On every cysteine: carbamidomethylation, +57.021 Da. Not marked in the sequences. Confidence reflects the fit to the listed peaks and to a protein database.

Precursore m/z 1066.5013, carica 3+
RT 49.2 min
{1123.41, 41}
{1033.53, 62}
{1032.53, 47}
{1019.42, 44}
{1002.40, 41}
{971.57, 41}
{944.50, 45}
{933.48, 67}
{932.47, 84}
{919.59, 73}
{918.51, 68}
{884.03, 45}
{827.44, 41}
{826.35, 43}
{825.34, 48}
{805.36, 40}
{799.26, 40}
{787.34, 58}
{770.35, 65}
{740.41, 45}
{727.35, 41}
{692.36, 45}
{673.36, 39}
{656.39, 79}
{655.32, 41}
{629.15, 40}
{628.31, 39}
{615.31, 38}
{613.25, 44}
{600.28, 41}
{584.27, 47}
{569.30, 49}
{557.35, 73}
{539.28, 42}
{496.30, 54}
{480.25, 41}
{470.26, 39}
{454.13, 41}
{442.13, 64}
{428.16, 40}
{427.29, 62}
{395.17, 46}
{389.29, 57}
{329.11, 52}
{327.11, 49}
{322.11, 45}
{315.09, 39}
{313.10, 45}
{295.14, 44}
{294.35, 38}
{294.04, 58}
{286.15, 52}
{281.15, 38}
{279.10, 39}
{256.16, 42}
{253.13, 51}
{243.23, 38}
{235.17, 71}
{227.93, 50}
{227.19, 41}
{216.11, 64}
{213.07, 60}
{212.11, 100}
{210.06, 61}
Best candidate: NVGSFDNSDENVGSGMVGAPACGDVMKLQIK selected as M+1 [doubtful]
Annotation:
919.59 → b(19)^2+
740.41 → b(15)^2+
884.03 → b(18)^2+
243.23 → a(3)

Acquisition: Proteolytic enzyme: trypsin. Precursor fragmentation: HCD. Fragments were measured at unit resolution, so match them within 0.5 m/z.